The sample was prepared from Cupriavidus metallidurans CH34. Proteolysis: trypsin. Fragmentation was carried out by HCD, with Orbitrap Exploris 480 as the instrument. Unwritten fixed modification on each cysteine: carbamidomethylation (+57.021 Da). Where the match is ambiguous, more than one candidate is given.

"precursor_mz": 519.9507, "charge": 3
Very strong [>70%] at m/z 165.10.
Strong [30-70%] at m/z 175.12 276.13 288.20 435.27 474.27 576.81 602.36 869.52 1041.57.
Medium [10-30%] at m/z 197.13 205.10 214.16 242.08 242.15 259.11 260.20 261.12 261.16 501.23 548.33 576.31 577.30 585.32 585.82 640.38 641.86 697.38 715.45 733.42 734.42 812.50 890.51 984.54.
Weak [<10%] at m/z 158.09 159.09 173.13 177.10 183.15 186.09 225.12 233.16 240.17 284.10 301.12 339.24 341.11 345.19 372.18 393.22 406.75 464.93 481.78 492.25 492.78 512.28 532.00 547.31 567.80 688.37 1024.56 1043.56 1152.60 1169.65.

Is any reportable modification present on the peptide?
Reportable modification: yes; deamidation on N6.

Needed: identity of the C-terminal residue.
Arginine [R].

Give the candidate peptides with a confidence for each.
FQIQGN(deam)GPLKGEIR [99%]

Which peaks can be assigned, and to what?
175.12: y1
288.20: y2
474.27: y4
602.36: y5
715.45: y6
812.50: y7
406.75: y7++
869.52: y8
435.27: y8++
984.54: y9
492.78: y9++
1041.57: y10
1169.65: y11
585.32: y11++
641.86: y12++
276.13: b2
158.09: y1-NH3
1024.56: y10-NH3
512.28: y10-H2O++
1152.60: y11-NH3
576.31: y11-H2O++
576.81: y11-NH3++
697.38: y13-NH3++
259.11: b2-NH3
214.16: int QI-CO
242.15: int QI
339.24: int PLK

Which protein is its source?
UDP-N-acetylglucosamine 1-carboxyvinyltransferase (murA, Q1LIA4), residues 4 to 17.